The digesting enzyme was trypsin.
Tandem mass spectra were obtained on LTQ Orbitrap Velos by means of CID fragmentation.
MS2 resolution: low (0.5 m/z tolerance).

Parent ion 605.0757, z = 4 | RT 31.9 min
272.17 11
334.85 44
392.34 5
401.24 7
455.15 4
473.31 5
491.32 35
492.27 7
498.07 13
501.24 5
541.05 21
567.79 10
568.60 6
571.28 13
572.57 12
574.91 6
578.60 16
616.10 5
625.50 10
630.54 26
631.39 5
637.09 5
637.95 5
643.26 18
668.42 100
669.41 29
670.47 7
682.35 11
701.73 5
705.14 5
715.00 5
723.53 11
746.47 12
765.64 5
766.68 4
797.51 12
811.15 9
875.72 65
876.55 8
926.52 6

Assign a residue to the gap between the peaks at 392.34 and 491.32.
The observed gap, 98.98, agrees with the residue mass of valine (V), 99.07.

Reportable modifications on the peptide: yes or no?
Yes, record an iTRAQ 8-plex tag on the N-terminus and an iTRAQ 8-plex tag on K5.

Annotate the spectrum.
mz,ion
272.17,y2
401.24,y3
571.28,y5
668.42,y6
334.85,y6++
797.51,y7
926.52,y8
643.26,y14+++
392.34,b1
491.32,b2
567.79,b5++
625.50,b6++
682.35,b7++
746.47,b8++
811.15,b9++
875.72,b10++
473.31,b2-H2O
492.27,b2 iso1
669.41,y6 iso1

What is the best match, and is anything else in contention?
(itraq8)-SVPNK(itraq8)DNQEEPGLEPR
Certainty: 0.99

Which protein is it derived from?
CAAX prenyl protease (Zmpste24, A6IS04, Rattus norvegicus), residues 288 to 303.

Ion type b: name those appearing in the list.
b1, b2, b5, b6, b7, b8, b9 and b10.

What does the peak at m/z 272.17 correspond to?
Identity of m/z 272.17: y2 - the last 2 residues (PR), charge 1+.